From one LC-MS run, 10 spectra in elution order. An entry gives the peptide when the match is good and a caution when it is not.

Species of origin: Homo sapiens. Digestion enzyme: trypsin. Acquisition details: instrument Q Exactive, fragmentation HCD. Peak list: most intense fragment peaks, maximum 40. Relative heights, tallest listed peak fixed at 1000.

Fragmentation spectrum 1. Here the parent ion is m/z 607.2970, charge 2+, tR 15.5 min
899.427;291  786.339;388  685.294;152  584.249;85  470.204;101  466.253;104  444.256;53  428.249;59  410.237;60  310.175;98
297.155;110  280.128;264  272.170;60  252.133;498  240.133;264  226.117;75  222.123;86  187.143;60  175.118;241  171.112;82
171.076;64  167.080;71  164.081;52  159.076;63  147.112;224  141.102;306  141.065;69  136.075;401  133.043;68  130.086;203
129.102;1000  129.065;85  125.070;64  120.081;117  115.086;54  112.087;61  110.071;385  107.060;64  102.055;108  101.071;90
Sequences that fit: {"EK(cam)ITTNC(cam)YK": "possible, 45%", "(cam)-EKITTNC(cam)YK": "unlikely, 20%", "E(cam)KITTNC(cam)YK": "unlikely, 10%"}
The doubt is over which residue is modified.
Precursor neutral mass: 1212.579 Da
Assigned peaks, taking the likeliest candidate: a1 at 102.055, y1-H2O at 129.102, y1-NH3 at 130.086, immonium C(cam) at 133.043, immonium Y at 136.075, y1 at 147.112, b2-H2O at 297.155, y2 at 310.175, b3-H2O at 410.237, b3 at 428.249, y3 at 470.204, y4 at 584.249, y5 at 685.294, y6 at 786.339, y7 at 899.427

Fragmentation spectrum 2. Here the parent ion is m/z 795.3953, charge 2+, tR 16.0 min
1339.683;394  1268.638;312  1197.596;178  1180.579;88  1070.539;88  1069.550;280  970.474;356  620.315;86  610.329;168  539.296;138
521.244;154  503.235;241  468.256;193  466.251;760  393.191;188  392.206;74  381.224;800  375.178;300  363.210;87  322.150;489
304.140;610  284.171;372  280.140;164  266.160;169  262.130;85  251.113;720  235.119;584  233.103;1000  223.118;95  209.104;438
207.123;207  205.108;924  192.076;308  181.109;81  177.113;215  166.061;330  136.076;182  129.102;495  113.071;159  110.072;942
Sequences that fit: {"(ac)-AHAAQVTC(cam)VAASPHK": "probable, 85%"}
Precursor error: -1.2 ppm; Bonds covered: 10 of 14; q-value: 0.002; Species: Homo sapiens; Precursor neutral mass: 1588.776 Da
Assigned peaks: immonium H at 110.072, y1-H2O at 129.102, HA-CO internal at 181.109, PH-CO internal at 207.123, HA internal at 209.104, a2 at 223.118, b2-H2O at 233.103, PH internal at 235.119, b2 at 251.113, y2-H2O at 266.160, HAA internal at 280.140, y2 at 284.171, b3-H2O at 304.140, b3 at 322.150, b4-H2O at 375.178, y3 at 381.224, b4 at 393.191, y4 at 468.256, b5-H2O at 503.235, b5 at 521.244, y5 at 539.296, y6 at 610.329, b6 at 620.315, y9 at 970.474, y10 at 1069.550, y11-NH3 at 1180.579, y11 at 1197.596, y12 at 1268.638, y13 at 1339.683

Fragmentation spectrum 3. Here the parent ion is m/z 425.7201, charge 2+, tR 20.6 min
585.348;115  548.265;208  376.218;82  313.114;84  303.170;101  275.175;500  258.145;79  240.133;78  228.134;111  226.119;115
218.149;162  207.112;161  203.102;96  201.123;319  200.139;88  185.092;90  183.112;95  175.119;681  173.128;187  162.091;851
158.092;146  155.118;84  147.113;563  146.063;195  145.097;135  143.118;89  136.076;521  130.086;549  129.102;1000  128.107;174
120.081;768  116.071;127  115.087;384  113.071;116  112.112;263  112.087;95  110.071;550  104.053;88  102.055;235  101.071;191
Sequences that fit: {"(+26)-LYGDSAAK": "probable, 90%"}
Precursor error: +2.8 ppm; Bonds covered: 4 of 7; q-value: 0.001; Species: Homo sapiens; Precursor neutral mass: 849.426 Da
Assigned peaks: a1 at 112.112, y1-H2O at 129.102, y1-NH3 at 130.086, immonium Y at 136.076, y1 at 147.113, y2-H2O at 200.139, y2-NH3 at 201.123, y2 at 218.149, a2 at 275.175, b2 at 303.170, y4 at 376.218, y6 at 548.265

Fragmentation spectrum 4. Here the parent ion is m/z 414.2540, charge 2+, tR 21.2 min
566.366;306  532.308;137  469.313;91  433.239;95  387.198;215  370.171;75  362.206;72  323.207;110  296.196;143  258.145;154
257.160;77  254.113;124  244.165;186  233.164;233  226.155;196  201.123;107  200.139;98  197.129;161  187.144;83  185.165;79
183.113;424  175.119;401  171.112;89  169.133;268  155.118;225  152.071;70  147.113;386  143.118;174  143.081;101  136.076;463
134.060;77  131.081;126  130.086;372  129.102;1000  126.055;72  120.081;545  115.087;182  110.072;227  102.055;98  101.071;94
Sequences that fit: {"(+26)-VGLVASQK": "probable, 90%"}
Precursor error: +2.6 ppm; Bonds covered: 5 of 7; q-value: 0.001; Species: Homo sapiens; Precursor neutral mass: 826.493 Da
Assigned peaks: immonium Q at 101.071, y1-H2O at 129.102, y1-NH3 at 130.086, y1 at 147.113, a2 at 155.118, b2 at 183.113, y2-H2O at 257.160, y2-NH3 at 258.145, b3 at 296.196, y3 at 362.206, y4 at 433.239, y5 at 532.308

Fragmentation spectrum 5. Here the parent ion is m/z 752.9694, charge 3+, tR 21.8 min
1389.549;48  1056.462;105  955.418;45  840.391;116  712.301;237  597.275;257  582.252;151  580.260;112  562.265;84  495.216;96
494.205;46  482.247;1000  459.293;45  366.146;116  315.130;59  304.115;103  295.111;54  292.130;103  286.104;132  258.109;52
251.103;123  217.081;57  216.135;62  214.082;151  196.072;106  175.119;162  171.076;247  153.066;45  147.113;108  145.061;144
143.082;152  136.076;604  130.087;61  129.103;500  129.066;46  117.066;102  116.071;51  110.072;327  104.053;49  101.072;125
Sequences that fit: {"GSSTDYQESMDTDKDDPH(ox)GR": "unlikely, 30%", "GSSTDYQESMDTDKDDP(ox)HGR": "unlikely, 10%"}
The doubt is over which residue is modified.
Precursor neutral mass: 2255.886 Da
Assigned peaks, taking the likeliest candidate: immonium Q at 101.072, immonium M at 104.053, immonium H at 110.072, a2 at 117.066, immonium Y at 136.076, b2 at 145.061, y1 at 175.119, b3-H2O at 214.082, TD internal at 217.081, QE internal at 258.109, STD-H2O internal at 286.104, YQ internal at 292.130, STD internal at 304.115, b4-H2O at 315.130, y4 at 482.247, y5 at 597.275, y6 at 712.301, y7 at 840.391, y8 at 955.418, y9 at 1056.462

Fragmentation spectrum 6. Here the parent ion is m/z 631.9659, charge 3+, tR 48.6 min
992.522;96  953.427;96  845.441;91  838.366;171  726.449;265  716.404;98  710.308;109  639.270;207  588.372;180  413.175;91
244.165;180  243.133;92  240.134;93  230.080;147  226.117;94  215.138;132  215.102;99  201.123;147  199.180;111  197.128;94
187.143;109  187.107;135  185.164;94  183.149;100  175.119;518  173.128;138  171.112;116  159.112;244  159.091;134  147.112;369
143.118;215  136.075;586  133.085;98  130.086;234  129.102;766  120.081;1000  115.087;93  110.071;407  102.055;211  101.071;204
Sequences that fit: {"(+26)-DRDPEAQFEM(ox)PYVVR": "unlikely, 30%"}
Precursor neutral mass: 1892.876 Da
Assigned peaks: immonium Q at 101.071, immonium E at 102.055, immonium F at 120.081, immonium Y at 136.075, y1 at 175.119, b3 at 413.175, b5 at 639.270, b6 at 710.308, y6-CH4SO at 716.404, b7 at 838.366, y8-CH4SO at 992.522

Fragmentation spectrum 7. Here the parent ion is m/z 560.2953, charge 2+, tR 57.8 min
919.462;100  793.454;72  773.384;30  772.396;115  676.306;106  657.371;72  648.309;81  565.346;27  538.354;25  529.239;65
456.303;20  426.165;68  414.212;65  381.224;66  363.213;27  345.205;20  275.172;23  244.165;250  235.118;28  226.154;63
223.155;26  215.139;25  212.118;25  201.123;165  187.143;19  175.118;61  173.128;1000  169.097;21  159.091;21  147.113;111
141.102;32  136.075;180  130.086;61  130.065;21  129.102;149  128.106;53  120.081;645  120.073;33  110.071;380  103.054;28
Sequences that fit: {"SLFDYLHPK": "confident, 99%"}
Precursor error: +0.0 ppm; Bonds covered: 6 of 8; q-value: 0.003; Species: Homo sapiens; Precursor neutral mass: 1118.576 Da
Assigned peaks: immonium H at 110.071, immonium F at 120.081, y1-H2O at 129.102, y1-NH3 at 130.086, immonium Y at 136.075, y1 at 147.113, a2 at 173.128, b2 at 201.123, y2-H2O at 226.154, HP internal at 235.118, y2 at 244.165, y3-H2O at 363.213, y3 at 381.224, YLH internal at 414.212, FDY internal at 426.165, DYLH internal at 529.239, y5 at 657.371, y6 at 772.396, y7 at 919.462

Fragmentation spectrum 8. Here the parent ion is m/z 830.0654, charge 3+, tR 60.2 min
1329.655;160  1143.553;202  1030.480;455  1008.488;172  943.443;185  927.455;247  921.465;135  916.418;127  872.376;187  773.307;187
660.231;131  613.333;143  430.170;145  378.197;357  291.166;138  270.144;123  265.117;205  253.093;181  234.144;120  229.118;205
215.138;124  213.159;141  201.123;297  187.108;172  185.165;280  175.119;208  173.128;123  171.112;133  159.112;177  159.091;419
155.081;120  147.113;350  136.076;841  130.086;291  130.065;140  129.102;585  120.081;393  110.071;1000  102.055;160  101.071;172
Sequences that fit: no peptide assigned
Precursor neutral mass: 2487.174 Da

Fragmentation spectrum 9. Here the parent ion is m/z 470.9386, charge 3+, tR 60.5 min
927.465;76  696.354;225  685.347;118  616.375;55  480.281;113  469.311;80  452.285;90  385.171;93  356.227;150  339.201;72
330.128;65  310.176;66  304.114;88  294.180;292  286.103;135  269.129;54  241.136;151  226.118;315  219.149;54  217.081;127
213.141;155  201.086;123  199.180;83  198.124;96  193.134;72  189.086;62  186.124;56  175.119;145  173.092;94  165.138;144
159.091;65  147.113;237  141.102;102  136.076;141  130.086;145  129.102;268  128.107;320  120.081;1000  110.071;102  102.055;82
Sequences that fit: {"(cam)-GKILFVSESVFK": "possible, 50%", "GK(cam)ILFVSESVFK": "unlikely, 20%"}
The doubt is over which residue is modified.
Precursor neutral mass: 1409.794 Da
Assigned peaks, taking the likeliest candidate: immonium E at 102.055, immonium F at 120.081, y1-H2O at 129.102, y1-NH3 at 130.086, y1 at 147.113, SE-CO internal at 189.086, SE internal at 217.081, b2-NH3 at 226.118, SES-H2O internal at 286.103, y2 at 294.180, SES internal at 304.114, b3-NH3 at 339.201, b3 at 356.227, b4-NH3 at 452.285, b4 at 469.311, y4 at 480.281, b5 at 616.375, y6 at 696.354

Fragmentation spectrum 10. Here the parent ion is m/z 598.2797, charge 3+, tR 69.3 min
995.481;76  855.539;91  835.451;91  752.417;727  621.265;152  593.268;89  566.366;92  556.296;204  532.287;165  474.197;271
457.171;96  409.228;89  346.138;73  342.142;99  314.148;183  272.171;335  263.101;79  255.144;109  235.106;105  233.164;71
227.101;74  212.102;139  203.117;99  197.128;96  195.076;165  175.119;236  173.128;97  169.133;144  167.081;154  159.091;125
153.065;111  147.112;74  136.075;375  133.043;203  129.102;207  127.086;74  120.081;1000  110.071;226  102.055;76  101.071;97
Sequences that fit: {"(+26)-QGFDFLC(cam)M(ox)PVFHPR": "probable, 85%"}
Precursor error: -2.9 ppm; Bonds covered: 8 of 13; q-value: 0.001; Species: Homo sapiens; Precursor neutral mass: 1791.817 Da
Assigned peaks: immonium Q at 101.071, immonium H at 110.071, immonium F at 120.081, a1 at 127.086, immonium C(cam) at 133.043, PV-CO internal at 169.133, y1 at 175.119, b2-NH3 at 195.076, PV internal at 197.128, b2 at 212.102, FD-CO internal at 235.106, y2-NH3 at 255.144, FD internal at 263.101, y2 at 272.171, b3-NH3 at 342.142, y3 at 409.228, b4-NH3 at 457.171, b4 at 474.197, y4 at 556.296, a5 at 593.268, b5 at 621.265, y6 at 752.417, y7-CH4SO at 835.451, y8-CH4SO at 995.481